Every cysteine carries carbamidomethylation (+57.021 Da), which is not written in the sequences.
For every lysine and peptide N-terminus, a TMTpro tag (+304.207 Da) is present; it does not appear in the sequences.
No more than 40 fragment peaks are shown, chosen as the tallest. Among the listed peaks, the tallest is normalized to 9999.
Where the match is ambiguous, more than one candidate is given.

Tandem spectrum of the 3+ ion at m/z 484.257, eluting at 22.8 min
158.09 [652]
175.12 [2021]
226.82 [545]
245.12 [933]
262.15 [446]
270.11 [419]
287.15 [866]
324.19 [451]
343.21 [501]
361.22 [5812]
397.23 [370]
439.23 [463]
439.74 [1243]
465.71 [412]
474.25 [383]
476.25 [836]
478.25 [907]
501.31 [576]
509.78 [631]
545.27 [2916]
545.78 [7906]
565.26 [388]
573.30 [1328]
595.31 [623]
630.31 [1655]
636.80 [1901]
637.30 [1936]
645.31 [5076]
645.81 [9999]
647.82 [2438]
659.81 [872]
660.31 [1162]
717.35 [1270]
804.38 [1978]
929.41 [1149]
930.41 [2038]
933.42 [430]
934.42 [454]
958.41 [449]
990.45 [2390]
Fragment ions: b8^2 at 545.78, y3 at 361.22, y10 at 990.45, y1 at 175.12, y8 at 804.38, y5 at 573.30, y7 at 717.35, b6^2 at 439.74, y2-NH3 at 245.12, precursor-H2O^3 at 478.25, y5^2 at 287.15, y4 at 476.25, y1-NH3 at 158.09, b9^2 at 595.31, b2-NH3 at 501.31, y3-H2O at 343.21, b3^2 at 324.19, y2 at 262.15, y9 at 933.42, internal-GPD at 270.11
ID: RGESSGPDVSR
Certainty: very high
Formula: C52[13C]7H100N18[15N]2O22
Neutral mass: 1449.749 Da
Order not fixed by the main ion series: S5-G6

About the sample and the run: Proteolysis was carried out with trypsin. The peptides were measured on Orbitrap Fusion Lumos.